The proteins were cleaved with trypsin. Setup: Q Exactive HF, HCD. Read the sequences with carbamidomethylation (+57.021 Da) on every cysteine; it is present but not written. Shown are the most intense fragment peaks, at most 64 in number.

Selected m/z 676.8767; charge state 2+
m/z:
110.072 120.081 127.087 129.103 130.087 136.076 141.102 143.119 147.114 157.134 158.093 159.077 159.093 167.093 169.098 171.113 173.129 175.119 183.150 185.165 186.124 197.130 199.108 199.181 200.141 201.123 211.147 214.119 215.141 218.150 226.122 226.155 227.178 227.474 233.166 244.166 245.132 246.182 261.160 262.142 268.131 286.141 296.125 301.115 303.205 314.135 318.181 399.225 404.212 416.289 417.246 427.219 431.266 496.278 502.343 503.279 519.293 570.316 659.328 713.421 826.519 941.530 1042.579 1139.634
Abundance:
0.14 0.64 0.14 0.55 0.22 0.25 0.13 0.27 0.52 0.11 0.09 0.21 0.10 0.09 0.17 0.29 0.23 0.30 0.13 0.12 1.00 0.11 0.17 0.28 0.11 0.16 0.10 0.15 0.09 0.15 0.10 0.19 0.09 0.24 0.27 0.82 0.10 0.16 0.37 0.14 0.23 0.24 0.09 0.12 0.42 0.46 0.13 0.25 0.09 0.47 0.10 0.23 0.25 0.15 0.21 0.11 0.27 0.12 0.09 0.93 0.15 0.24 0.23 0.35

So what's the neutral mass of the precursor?
1351.739 Da, i.e. (m/z − 1.00728) × 2.

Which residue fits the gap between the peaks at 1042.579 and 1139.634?
It works out to 97.055, which fits proline (P) (residue mass 97.053).

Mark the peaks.
- y1, 147.114
- y2, 218.150
- y4, 404.212
- y5, 503.279
- y7, 713.421
- y9, 941.530
- y10, 1042.579
- y11, 1139.634
- y11++, 570.316
- b2, 214.119
- y1-H2O, 129.103
- y1-NH3, 130.087
- y2-H2O, 200.141
- y2-NH3, 201.123
- a2, 186.124
- internal VAD, 286.141
- internal PTD-H2O, 296.125
- internal PTD, 314.135
- internal IVAD, 399.225
- internal PTDI, 427.219
- internal PIVAD, 496.278

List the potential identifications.
NVPTDIPIVADAK (confidence 0.99)